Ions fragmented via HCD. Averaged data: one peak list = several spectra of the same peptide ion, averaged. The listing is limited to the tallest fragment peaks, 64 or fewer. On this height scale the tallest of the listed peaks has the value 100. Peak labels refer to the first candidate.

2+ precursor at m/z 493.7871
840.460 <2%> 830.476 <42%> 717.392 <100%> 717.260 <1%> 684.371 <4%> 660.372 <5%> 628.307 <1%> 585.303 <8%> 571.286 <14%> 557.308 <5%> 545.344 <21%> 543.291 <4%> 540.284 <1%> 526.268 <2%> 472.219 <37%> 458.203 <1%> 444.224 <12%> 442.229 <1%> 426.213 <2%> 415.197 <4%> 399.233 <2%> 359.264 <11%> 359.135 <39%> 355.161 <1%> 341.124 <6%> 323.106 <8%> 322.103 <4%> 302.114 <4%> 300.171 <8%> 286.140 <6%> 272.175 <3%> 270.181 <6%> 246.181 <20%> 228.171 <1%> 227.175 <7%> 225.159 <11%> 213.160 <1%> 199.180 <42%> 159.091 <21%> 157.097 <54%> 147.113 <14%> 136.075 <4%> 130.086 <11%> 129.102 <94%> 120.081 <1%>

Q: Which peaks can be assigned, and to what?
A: y1 +K at 147.113, y2 +V at 246.181, y3 +L at 359.264, y4 +W at 545.344, y5 +D at 660.372, y6 +G at 717.392, y7 +I at 830.476, b1 +(carb)-L at 157.097, b2 +I at 270.181, b4 +GD at 442.229, b5 +W at 628.307, b7 +LV at 840.460, y1-NH3 at 130.086, y2-H2O at 228.171, a1 at 129.102, int. LV at 213.160, int. WL-CO at 272.175, int. IGD at 286.140, int. WL at 300.171, int. DW at 302.114, int. GDW at 359.135, int. WLV at 399.233, int. DWL at 415.197, int. IGDW at 472.219, immonium W at 159.091

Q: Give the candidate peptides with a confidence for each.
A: (carb)-LIGDWLVK
Confidence: almost certain, 99%
Other contenders: n/a

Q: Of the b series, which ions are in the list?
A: b1, b2, b4, b5 and b7.

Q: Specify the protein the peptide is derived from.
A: Galactofuranose-binding protein YtfQ (ytfQ, P39325), residues 136 to 143.

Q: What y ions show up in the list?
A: y1, y2, y3, y4, y5, y6 and y7.

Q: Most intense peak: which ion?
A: m/z 717.392 = y6; the last 6 residues (GDWLVK), charge 1+.